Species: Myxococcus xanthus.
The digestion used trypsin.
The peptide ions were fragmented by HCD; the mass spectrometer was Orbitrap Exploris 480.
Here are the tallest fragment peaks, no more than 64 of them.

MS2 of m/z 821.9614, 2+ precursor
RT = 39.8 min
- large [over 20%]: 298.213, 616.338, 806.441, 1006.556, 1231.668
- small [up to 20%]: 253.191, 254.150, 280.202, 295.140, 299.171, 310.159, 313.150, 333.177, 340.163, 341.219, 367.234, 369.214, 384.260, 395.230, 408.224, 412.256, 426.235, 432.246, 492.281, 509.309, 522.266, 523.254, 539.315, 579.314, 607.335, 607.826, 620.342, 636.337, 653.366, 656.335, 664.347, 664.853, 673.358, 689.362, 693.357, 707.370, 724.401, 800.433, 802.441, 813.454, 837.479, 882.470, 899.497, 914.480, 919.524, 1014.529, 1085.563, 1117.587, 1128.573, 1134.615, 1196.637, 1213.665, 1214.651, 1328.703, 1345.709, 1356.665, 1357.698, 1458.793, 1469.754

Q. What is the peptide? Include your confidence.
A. ALLNPQSLLNFVDAK (confidence 99%)

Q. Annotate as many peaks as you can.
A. 280.202 [b3-H2O], 295.140 [internal-PQS-H2O], 298.213 [b3], 313.150 [internal-PQS], 333.177 [y3], 340.163 [internal-NPQ], 341.219 [internal-LLN], 384.260 [a4], 395.230 [b4-NH3], 412.256 [b4], 426.235 [internal-PQSL], 432.246 [y4], 492.281 [b5-NH3], 509.309 [b5], 539.315 [internal-PQSLL], 579.314 [y5], 607.335 [y11-H2O 2+], 607.826 [y11-NH3 2+], 616.338 [y11 2+], 620.342 [b6-NH3], 653.366 [internal-PQSLLN], 664.347 [y12-H2O 2+], 664.853 [y12-H2O 2+ isotope], 673.358 [y12 2+], 693.357 [y6], 707.370 [b7-NH3], 724.401 [b7], 806.441 [y7], 813.454 [precursor-NH3 2+], 837.479 [b8], 919.524 [y8], 1006.556 [y9], 1117.587 [y10-NH3], 1134.615 [y10], 1213.665 [y11-H2O], 1214.651 [y11-NH3], 1231.668 [y11], 1345.709 [y12], 1458.793 [y13]